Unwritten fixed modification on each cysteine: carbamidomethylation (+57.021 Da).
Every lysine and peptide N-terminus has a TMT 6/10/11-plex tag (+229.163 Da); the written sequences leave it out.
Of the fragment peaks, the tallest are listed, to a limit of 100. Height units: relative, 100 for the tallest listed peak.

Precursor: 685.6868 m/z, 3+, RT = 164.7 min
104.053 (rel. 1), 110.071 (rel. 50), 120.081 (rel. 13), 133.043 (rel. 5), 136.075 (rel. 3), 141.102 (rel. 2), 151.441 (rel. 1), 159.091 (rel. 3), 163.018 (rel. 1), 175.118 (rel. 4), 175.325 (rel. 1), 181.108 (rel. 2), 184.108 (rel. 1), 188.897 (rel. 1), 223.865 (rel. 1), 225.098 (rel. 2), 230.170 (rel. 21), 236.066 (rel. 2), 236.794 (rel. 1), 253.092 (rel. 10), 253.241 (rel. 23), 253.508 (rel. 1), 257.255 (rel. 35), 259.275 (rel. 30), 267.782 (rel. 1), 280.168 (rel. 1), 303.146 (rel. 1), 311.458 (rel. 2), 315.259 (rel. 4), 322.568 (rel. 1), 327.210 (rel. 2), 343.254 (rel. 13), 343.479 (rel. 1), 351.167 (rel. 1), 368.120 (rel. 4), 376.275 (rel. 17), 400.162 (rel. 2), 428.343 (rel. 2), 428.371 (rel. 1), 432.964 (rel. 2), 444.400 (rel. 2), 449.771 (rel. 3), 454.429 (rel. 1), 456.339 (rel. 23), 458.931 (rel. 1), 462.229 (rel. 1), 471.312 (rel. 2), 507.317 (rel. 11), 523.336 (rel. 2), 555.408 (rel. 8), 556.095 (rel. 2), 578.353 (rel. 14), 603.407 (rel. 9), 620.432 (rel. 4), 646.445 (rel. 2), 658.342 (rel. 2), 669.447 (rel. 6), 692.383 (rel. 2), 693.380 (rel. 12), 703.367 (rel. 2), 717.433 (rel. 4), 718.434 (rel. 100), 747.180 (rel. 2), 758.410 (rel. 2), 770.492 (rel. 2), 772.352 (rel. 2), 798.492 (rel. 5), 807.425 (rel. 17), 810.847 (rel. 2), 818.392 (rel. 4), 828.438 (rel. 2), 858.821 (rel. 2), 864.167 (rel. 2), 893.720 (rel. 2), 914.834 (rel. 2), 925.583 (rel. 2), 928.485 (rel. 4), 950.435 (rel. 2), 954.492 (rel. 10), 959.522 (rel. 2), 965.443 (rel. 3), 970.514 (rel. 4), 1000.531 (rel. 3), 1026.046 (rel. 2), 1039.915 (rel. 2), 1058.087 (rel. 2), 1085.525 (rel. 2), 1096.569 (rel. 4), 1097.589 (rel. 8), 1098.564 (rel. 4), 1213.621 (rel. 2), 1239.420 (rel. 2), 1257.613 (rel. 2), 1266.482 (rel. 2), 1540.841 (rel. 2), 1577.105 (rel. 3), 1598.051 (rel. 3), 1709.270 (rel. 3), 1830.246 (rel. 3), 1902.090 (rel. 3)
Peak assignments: 718.43: b4, 110.07: imm. H, 456.34: b2, 230.17: tag ion, 807.43: y5, 376.28: y1, 578.35: y3, 343.25: b1, 120.08: imm. F, 693.38: y4, 507.32: y2, 954.49: y6, 253.09: DH internal, 603.41: b3, 368.12: DHD internal, 970.51: b6, 315.26: a1, 428.34: a2, 1085.53: y7, 225.10: DH-28 internal, 400.16: FDH internal, 104.05: imm. M
Assignment: LIFDHDMFNDAMK, probability 99%
Calculated mass: 2054.0371 Da; Mass error: +0.7 ppm; Share of listed intensity explained: 56%; Cleavages seen: 11 of 12; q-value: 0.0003; Protein: Poly [ADP-ribose] polymerase (MGAL_10B072802, A0A8B6CNC1); Precursor neutral mass: 2054.039 Da; Stretches of unproven order: H5-D6

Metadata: The analysed material came from Mytilus galloprovincialis. Sample conditions: run type: fraction series; material: gills; mixed conditions: control, solvent control (acetone) and TDCPP 10 µg/L at 7 and 28 days; extract: high pH reversed-phase peptide fraction; fraction: fraction 6. The peptides result from digestion with trypsin. Instrument = LTQ Orbitrap Elite.